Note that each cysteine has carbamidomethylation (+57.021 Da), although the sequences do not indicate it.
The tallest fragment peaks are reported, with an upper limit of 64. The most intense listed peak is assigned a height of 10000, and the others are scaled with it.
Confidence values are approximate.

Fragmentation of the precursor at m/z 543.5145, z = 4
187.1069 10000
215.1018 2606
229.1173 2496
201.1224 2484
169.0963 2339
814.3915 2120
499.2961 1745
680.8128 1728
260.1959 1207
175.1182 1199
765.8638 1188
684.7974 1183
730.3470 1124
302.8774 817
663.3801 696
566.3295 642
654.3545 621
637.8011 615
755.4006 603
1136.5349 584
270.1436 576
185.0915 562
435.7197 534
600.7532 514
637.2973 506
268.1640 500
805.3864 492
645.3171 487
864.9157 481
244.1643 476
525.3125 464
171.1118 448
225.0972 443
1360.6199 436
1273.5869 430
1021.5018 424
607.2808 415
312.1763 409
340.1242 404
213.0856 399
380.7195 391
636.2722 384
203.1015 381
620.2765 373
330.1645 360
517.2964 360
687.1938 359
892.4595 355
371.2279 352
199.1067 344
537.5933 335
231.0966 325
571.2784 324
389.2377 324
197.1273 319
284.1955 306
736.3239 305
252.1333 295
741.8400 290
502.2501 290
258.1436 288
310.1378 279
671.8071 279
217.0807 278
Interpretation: DVVETPAVSHDEHTHQEIK [0.99]
Modified residues: none; Share of listed intensity explained: 74%; Protein match: Lipoamide acyltransferase component of branched-chain alpha-keto acid dehydrogenase complex, mitochondrial (Dbt, P53395); Residues: 149-167; Taxon: Mus musculus; Observed mass: 2170.029 Da; Cleavage: one end was not made by the enzyme; Order not fixed by the main ion series: D1-V2, V3-E4, I18-K19
Fragment ions:
mz,ion
260.1959,y(2)
389.2377,y(3)
517.2964,y(4)
654.3545,y(5)
755.4006,y(6)
892.4595,y(7)
1021.5018,y(8)
1136.5349,y(9)
1273.5869,y(10)
637.2973,y(10)^2
1360.6199,y(11)
680.8128,y(11)^2
730.3470,y(12)^2
765.8638,y(13)^2
814.3915,y(14)^2
864.9157,y(15)^2
215.1018,b(2)
371.2279,y(3)-H2O
502.2501,y(8)-H2O^2
671.8071,y(11)-H2O^2
805.3864,y(14)-H2O^2
187.1069,a(2)
169.0963,int PA
171.1118,int AV
199.1067,int TP
201.1224,int VE-CO
203.1015,int ET-CO
213.0856,int ET-H2O
225.0972,int SH
229.1173,int VE
231.0966,int ET
252.1333,int TPA-H2O
258.1436,int AVS
268.1640,int PAV
270.1436,int TPA
330.1645,int VET
340.1242,int SHD
607.2808,int PAVSHD
637.8011,y(10)^2 isotope

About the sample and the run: The biological source of the sample is Mus musculus. The sample: genotype: wild type; treatment: anti-DBT antibody pull-down. The enzyme used for digestion was trypsin. Instrument and fragmentation method: Q Exactive, HCD.